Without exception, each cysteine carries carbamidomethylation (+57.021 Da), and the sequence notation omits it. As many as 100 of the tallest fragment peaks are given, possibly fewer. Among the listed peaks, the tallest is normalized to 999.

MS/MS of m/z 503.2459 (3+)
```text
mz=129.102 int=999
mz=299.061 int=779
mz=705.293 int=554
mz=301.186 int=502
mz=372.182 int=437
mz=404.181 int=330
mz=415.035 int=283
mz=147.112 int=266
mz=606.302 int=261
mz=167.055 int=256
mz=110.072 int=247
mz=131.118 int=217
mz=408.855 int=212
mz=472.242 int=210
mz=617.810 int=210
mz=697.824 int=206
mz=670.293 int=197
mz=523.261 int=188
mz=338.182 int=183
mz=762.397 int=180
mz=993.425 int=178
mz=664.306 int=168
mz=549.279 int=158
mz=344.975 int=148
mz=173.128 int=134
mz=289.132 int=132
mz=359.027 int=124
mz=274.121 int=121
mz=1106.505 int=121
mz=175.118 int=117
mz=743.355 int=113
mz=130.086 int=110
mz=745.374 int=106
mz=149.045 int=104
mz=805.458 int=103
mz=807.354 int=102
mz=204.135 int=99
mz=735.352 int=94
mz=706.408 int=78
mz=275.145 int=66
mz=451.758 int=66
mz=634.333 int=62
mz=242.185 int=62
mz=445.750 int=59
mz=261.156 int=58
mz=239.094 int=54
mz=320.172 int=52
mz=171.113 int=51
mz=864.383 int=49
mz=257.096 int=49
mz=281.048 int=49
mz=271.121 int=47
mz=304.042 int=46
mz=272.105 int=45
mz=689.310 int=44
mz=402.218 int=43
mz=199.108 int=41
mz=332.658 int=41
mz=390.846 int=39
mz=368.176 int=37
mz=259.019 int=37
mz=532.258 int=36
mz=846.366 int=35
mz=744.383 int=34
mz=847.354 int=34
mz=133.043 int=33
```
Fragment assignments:
147.112 → y1 +K
261.156 → y2 +N
549.279 → y4 +CK
275.145 → y4++
664.306 → y5 +D
332.658 → y5++
735.352 → y6 +A
368.176 → y6++
864.383 → y7 +E
993.425 → y8 +E
1106.505 → y9 +I
617.810 → y10++ +K
697.824 → y11++ +C
274.121 → b2 +LC
402.218 → b3 +K
129.102 → y1-H2O
130.086 → y1-NH3
532.258 → y4-NH3
846.366 → y7-H2O
847.354 → y7-NH3
689.310 → y11-NH3++
133.043 → immonium C(cam)
Peptide call: LCKIEEADCKNK
Reliability: 0.99
PTMs: only the fixed ones; Theoretical neutral mass: 1506.7170 Da; Precursor mass error: -0.8 ppm; Backbone bonds with an ion: 10 of 11; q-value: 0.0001; Source protein: Complement component C6 (C6, P13671); Residues: 132-143; Organism: Homo sapiens; Stretches of unproven order: C9-K10

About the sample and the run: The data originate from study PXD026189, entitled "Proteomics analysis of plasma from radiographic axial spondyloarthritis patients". Source organism: Homo sapiens. Plasma depleted of six abundant proteins (Hu6 affinity cartridge), short SDS-PAGE migration, single band excised, trypsin digestion, label-free LC-MS/MS on Q Exactive HF. Experimental condition: material: depleted plasma; time: baseline; treatment: none (pre-treatment); clinical group: axial spondyloarthritis, responder. Digestion was done with trypsin. Acquisition instrument: Q Exactive HF.